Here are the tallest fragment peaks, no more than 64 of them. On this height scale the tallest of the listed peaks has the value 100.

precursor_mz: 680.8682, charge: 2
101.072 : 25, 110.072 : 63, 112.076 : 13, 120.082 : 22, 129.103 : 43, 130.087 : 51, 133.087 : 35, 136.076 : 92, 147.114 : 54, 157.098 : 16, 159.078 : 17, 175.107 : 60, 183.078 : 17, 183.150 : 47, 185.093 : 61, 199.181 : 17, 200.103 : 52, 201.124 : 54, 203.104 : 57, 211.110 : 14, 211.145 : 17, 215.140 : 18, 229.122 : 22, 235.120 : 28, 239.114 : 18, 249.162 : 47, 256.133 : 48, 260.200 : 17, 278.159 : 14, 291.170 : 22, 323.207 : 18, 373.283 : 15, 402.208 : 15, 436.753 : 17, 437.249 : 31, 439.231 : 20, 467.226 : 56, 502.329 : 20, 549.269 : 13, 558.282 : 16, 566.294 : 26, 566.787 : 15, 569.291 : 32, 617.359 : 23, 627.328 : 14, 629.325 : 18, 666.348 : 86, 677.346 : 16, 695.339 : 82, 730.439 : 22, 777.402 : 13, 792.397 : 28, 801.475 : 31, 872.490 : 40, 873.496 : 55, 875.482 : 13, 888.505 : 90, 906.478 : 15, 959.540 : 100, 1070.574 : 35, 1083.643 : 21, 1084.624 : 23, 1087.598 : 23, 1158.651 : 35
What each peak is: 147.114 (y1 +K), 260.200 (y2 +L), 373.283 (y3 +L), 502.329 (y4 +E), 617.359 (y5 +D), 730.439 (y6 +L), 801.475 (y7 +A), 888.505 (y8 +S), 959.540 (y9 +A), 1087.598 (y10 +Q), 1158.651 (y11 +A), 203.104 (b2 +TT), 402.208 (b4 +AQ), 129.103 (y1-H2O), 130.087 (y1-NH3), 1070.574 (y10-NH3), 185.093 (b2-H2O), 256.133 (b3-H2O), 175.107 (a2), 101.072 (Imm-Q)
Proposed sequence: TTAQASALDELLK
How sure: 90%
Chemical formula: C58H101N15O22 | Precursor mass error: -2.0 ppm | Intensity explained: 39% | Backbone bonds with an ion: 11 of 12 | Protein match: GTP:AMP phosphotransferase, mitochondrial (ADK2, P26364) | Position in protein: 107-119 | Neutral mass: 1359.722 Da | Order not fixed by the main ion series: none

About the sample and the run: The sample under study is from Saccharomyces cerevisiae. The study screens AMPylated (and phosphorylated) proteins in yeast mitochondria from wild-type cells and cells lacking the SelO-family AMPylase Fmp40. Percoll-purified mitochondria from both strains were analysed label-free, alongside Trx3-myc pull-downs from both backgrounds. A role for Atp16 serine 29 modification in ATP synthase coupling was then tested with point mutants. Sample details: material: mitochondria; genotype: wild type; method: Orbitrap Exploris 480, DDA positive mode. Enzymatic digestion was performed using trypsin. Acquired with HCD fragmentation.